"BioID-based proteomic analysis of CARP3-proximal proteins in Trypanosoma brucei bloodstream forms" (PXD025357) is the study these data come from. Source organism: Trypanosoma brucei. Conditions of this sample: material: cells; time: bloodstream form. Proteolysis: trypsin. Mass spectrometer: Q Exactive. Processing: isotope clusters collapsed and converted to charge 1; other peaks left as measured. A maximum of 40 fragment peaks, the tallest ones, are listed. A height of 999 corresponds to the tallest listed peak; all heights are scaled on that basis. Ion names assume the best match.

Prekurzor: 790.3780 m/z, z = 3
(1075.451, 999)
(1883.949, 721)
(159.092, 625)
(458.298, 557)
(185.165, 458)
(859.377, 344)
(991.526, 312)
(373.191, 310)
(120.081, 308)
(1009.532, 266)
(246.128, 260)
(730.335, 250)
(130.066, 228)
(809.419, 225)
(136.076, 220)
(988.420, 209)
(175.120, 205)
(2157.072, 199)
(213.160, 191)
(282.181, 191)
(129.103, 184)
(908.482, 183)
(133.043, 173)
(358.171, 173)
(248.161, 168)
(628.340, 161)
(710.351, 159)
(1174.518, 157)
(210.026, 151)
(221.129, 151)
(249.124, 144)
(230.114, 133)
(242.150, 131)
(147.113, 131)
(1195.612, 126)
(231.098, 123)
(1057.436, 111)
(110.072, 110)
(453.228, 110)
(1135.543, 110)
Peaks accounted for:
175.120	y1 +R
453.228	y3 +MF
730.335	y5 +NY
859.377	y6 +E
988.420	y7 +E
1075.451	y8 +S
1174.518	y9 +V
710.351	b7
809.419	b8 +V
908.482	b9 +V
1009.532	b10 +T
1195.612	b11 +W
1057.436	y8-H2O
282.181	b3-H2O
991.526	b10-H2O
110.072	imm(H)
120.081	imm(F)
136.076	imm(Y)
159.092	imm(W)
Interpretation: VSLESGHVVTWVSEENYMFR
Reliability: confident
Modifications: none
Elemental formula: C106H157N27O33S
Calculated monoisotopic mass: 2368.1158 Da
Share of listed intensity explained: 51%
Backbone bonds with an ion: 11 of 19
Protein: methionine--tRNA ligase (Tb10.70.6470, Q38C91)
Neutral mass: 2368.112 Da
Residues the ladder does not order: V1-H7, N16-Y17, M18-F19